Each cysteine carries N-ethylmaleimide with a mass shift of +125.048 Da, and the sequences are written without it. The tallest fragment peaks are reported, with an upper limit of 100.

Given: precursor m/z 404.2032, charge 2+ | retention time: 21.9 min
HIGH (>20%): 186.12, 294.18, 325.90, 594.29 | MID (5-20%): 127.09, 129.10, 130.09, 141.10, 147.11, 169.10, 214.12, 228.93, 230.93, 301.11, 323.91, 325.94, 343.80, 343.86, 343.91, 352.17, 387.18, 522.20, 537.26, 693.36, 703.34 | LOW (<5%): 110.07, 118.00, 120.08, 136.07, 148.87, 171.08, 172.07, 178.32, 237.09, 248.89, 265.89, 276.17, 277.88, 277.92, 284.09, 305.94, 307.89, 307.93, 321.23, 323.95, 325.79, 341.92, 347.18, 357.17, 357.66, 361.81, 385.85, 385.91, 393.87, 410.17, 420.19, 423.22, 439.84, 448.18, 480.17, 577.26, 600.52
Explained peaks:
ion	m/z
y1	147.11
y2	294.18
y3	423.22
y4	537.26
y5	594.29
y6	693.36
y6^2	347.18
b2	214.12
y1-H2O	129.10
y1-NH3	130.09
y2-H2O	276.17
y5-NH3	577.26
a2	186.12
internal-GNE	301.11
immonium F	120.08
Proposed sequence: NVGNEFK
How sure: very strong
Chemical formula: C35H54N10O12 | Calculated monoisotopic mass: 806.3923 Da | Matched intensity: 40% | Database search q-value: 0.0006 | Order not fixed by the main ion series: none

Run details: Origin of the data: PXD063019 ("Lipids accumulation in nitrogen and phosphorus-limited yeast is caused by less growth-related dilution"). The study covers Yarrowia lipolytica and Rhodotorula toruloides. Recorded for this sample: strain: IFO0880; material: cells; method: label-free data-dependent acquisition, Orbitrap Fusion Lumos. Proteins were cut into peptides with trypsin. For these spectra the fragmentation method was HCD.